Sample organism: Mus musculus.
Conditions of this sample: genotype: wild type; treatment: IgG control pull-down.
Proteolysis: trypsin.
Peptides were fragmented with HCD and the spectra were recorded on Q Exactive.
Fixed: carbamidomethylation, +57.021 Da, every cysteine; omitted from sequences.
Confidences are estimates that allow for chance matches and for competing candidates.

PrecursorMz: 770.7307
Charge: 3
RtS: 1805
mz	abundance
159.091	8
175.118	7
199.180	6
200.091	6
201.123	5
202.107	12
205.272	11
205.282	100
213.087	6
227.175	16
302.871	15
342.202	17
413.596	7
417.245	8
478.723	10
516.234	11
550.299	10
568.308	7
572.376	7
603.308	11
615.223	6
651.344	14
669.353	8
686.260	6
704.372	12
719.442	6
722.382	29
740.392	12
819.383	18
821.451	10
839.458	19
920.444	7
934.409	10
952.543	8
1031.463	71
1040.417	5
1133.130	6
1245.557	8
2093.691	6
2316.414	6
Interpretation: (ac)-LVGQGATAVLLDVPDSEGEAQAK - 60%; or another sequence or form - 40%
Assigned peaks: {"201.12": "y(2)-NH3", "213.09": "internal-PD", "227.18": "a(2)", "342.20": "internal-LLD", "417.25": "y(4)", "516.23": "y(10)^2", "550.30": "b(6)-H2O", "568.31": "b(6)", "603.31": "y(6)", "615.22": "internal-PDSEGE", "651.34": "b(7)-H2O", "669.35": "b(7)", "722.38": "b(8)-H2O", "740.39": "b(8)", "819.38": "y(8)", "821.45": "b(9)-H2O", "839.46": "b(9)", "934.41": "y(9)", "952.54": "b(10)", "1031.46": "y(10)", "1245.56": "y(12)"}